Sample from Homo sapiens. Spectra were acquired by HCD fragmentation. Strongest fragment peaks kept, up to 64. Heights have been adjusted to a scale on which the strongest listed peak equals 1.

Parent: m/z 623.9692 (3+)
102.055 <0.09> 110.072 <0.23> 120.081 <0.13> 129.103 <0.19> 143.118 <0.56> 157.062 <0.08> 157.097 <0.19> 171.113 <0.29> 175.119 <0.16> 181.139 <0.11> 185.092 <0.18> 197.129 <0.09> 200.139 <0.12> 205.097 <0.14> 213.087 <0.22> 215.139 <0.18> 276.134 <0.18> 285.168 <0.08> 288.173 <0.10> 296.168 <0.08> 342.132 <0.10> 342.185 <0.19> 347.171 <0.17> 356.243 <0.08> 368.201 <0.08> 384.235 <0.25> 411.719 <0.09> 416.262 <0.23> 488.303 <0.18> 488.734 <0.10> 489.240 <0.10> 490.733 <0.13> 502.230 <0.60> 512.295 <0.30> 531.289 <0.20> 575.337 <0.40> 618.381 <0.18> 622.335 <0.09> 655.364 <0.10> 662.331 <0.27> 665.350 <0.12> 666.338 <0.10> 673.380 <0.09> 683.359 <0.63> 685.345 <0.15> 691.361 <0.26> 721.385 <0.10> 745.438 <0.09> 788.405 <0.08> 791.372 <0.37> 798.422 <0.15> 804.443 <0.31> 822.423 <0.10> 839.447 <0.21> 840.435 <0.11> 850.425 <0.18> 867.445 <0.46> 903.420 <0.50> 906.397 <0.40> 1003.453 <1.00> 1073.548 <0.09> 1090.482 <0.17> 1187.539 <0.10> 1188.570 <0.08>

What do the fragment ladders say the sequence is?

Precursor m/z 623.9692 at 3+ works out to 1868.886 Da neutral mass.

Reading the y ions from the C-terminus, with water plus a proton (19.018) as the start:
y1 175.119: +156.101 = R
y3 416.262: +241.143 = a gap that may be L/I + Q (this step gives no order)
y4 531.289: +115.027 = D
y5 662.331: +131.042 = M
y6 791.372: +129.041 = E
y7 906.397: +115.025 = D
y8 1003.453: +97.056 = P
y9 1090.482: +87.029 = S
y10 1187.539: +97.057 = P
What is left from the last y ion to MH+: 682.35 = residues not identified by this step

b series | from N-terminus | start H+ (1.007):
b2 285.168: +284.161 = a gap that may be Q + R (this step gives no order)
b3 384.235: +99.067 = V
b4 512.295: +128.060 = Q
b6 683.359: +171.064 = a gap that may be G + N (this step gives no order)
b8 867.445: +184.086 = a gap that may be P + S (this step gives no order)

Reading, N- to C-terminus: [gap 284.161]VQ[gap 171.064]PSPDEMD[gap 241.143]R (unresolved stretches are given as masses).

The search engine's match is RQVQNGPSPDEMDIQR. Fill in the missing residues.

284.161 Da is RQ, whose residues add up to 284.160.
171.064 Da is NG, whose residues add up to 171.064.
241.143 Da is IQ, whose residues add up to 241.143.
The whole peptide comes to 1868.880 Da, against 1868.886 measured.

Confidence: secure
Fragment assignments: 102.055 (immonium E) | 157.097 (internal PS-CO) | 175.119 (y1+) | 185.092 (internal PS) | 213.087 (internal PD) | 285.168 (b2+) | 342.132 (internal PDE) | 342.185 (b6++) | 356.243 (a3+) | 384.235 (b3+) | 416.262 (y3+) | 502.230 (y8++) | 512.295 (b4+) | 531.289 (y4+) | 655.364 (a6+) | 662.331 (y5+) | 665.350 (b6-H2O+) | 666.338 (b6-NH3+) | 683.359 (b6+) | 791.372 (y6+) | 839.447 (a8+) | 850.425 (b8-NH3+) | 867.445 (b8+) | 906.397 (y7+) | 1003.453 (y8+) | 1090.482 (y9+) | 1187.539 (y10+)